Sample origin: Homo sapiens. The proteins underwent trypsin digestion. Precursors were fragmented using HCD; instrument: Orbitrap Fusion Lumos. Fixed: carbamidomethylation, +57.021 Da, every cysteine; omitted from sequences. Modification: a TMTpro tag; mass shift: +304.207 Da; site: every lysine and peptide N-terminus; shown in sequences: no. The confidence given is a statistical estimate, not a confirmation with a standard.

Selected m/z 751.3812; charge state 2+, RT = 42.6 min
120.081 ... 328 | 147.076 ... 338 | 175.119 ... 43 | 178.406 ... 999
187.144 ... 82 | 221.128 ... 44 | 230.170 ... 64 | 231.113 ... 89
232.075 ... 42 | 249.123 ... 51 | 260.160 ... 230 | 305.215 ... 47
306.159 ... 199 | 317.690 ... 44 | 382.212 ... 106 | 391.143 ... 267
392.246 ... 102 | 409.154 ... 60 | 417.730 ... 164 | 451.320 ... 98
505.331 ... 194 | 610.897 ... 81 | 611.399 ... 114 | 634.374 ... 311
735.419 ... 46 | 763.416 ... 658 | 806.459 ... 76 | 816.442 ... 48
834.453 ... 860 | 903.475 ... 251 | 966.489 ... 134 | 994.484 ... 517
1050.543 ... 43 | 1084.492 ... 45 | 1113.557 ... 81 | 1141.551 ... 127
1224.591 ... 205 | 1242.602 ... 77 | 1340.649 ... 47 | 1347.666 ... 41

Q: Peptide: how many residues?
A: 10 residues in total.

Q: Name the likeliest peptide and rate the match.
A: SIEEACFTLQ, almost certain

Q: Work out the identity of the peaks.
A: 834.453 b5, 763.416 b4, 994.484 b6, 147.076 y1, 120.081 imm F, 634.374 b3, 391.143 int CFT-H2O, 260.160 y2, 1224.591 b8-H2O, 505.331 b2, 966.489 a6, 1141.551 b7, 392.246 b1, 231.113 int FT-H2O, 1113.557 a7, 1242.602 b8, 806.459 a5, 409.154 int CFT, 249.123 int FT, 816.442 b5-H2O, 305.215 tag ion, 735.419 a4, 221.128 int FT-CO, 232.075 int AC

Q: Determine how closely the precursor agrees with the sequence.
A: With a calculated m/z of 751.3800, the error comes to +1.6 ppm.

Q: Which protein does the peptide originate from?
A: Microtubule-associated protein 1B (MAP1B, P46821), residues 377 to 386.

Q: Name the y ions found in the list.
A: y1 and y2.